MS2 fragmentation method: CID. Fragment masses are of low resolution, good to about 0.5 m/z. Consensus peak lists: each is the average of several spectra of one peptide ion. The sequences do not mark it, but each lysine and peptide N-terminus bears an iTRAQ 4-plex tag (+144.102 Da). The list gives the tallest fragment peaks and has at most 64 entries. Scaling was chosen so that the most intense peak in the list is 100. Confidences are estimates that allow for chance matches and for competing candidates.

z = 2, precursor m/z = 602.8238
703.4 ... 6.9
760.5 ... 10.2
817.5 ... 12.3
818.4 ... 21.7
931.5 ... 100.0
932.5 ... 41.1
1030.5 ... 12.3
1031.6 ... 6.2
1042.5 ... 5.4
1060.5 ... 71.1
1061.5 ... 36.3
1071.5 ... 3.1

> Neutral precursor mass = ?
It comes to 1203.633 Da, via (m/z − 1.00728) × 2.

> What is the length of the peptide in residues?
It has 12 residues.

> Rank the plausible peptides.
EGGGGSTGAIVR, probability 99%

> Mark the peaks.
703.4 → y7
760.5 → y8
817.5 → y9
818.4 → b9
931.5 → y11
932.5 → y11 13C
1030.5 → b11
1031.6 → b11 13C